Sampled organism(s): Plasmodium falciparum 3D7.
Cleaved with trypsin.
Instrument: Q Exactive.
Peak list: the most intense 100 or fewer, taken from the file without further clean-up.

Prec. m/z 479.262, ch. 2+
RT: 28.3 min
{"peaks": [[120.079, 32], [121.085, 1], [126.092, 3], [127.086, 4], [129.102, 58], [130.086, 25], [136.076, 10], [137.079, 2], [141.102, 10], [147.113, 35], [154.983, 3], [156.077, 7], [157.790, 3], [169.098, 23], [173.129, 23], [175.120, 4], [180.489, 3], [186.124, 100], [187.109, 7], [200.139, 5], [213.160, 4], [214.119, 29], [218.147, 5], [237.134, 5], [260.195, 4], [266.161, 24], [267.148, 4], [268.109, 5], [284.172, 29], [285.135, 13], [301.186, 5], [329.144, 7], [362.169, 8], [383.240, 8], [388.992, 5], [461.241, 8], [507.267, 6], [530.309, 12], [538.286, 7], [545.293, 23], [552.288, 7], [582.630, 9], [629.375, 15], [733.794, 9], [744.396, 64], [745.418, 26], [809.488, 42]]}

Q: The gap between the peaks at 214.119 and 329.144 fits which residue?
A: The distance between the peaks is 115.025, which fits the residue mass of aspartate (D), 115.027.

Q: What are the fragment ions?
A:
mz,ion
147.11,y1
284.17,y2
383.24,y3
530.31,y4
629.38,y5
744.40,y6
214.12,b2
329.14,b3
129.10,y1-H2O
130.09,y1-NH3
266.16,y2-H2O
267.15,y2-NH3
186.12,a2
237.13,int VH
362.17,int DVF
461.24,int VDVF
120.08,immonium F
121.09,immonium F 13C

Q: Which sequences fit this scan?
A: {"NVDVFVHK": "almost certain"}

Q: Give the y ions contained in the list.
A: y1, y2, y3, y4, y5 and y6.